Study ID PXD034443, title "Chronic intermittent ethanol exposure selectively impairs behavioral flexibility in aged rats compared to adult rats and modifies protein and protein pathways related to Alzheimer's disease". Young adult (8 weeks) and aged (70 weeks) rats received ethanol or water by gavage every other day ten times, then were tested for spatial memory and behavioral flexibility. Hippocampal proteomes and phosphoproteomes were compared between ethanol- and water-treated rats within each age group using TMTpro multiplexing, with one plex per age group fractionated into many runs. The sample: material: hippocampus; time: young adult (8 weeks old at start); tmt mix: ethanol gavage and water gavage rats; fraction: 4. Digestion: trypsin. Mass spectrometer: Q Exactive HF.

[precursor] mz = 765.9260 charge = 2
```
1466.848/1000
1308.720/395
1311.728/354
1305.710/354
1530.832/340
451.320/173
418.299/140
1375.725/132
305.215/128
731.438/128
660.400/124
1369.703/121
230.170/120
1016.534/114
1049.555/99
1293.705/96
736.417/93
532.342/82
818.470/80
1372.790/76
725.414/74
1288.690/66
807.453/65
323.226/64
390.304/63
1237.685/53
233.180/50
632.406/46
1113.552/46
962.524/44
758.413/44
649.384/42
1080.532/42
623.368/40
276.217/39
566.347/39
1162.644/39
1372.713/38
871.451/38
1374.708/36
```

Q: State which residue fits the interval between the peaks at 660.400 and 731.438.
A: Gap 71.038: alanine (A), residue mass 71.037.

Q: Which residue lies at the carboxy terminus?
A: K, that is, lysine.

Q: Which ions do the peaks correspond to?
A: y1 = 451.320 | y2 = 566.347 | y5 = 871.451 | y7 = 1113.552 | b1 = 418.299 | b2 = 532.342 | b3 = 660.400 | b4 = 731.438 | b5 = 818.470 | b7 = 1080.532 | y3-64 = 649.384 | y4-64 = 736.417 | y5-64 = 807.453 | y7-64 = 1049.555 | b7-64 = 1016.534 | a1 = 390.304 | a3 = 632.406 | whole tag = 305.215

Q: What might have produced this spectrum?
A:
1) [TMTpro]-LNQASM[Oxidation]DK[TMTpro]: confident, 99%

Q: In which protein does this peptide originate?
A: Protein OSCP1 (Oscp1, Q4QQS3), residues 82 to 89; the same sequence is also encoded elsewhere (other genes: 1).

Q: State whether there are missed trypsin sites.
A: No.